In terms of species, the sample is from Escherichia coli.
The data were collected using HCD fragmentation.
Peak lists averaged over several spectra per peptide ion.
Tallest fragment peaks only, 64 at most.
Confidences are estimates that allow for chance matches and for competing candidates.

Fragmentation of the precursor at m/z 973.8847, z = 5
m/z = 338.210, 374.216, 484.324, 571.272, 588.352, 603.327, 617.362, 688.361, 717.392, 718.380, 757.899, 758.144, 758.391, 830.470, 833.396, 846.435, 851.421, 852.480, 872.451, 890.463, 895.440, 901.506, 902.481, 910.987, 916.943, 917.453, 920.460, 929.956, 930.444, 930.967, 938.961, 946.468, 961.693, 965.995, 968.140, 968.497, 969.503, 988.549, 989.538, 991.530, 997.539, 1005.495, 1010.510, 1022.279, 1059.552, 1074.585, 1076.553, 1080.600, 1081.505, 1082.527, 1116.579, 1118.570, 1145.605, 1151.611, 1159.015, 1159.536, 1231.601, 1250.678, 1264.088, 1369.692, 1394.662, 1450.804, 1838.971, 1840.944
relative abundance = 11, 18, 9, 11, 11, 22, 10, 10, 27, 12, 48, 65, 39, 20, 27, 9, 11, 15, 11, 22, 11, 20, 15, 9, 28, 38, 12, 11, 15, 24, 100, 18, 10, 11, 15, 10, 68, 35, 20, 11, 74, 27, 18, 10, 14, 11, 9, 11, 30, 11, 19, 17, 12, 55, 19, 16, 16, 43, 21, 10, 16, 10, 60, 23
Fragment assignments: y5 617.362 | y8 890.463 | y9 1005.495 | y10 1118.570 | y8-H2O 872.451 | y16-H2O^2+ 916.943 | y16-NH3^2+ 917.453
Putative IDs:
- SYLNEQLTLLYQDYGAHISVQPSQHEIPYPYVIDGSELTLDR (toss-up, 60%)
- STTNHDHHIYVLMGVSGSGKSAVASEVAHQLHAAFLDGDFLHPRR (long shot, 15%)
The fragments do not clearly separate these candidates.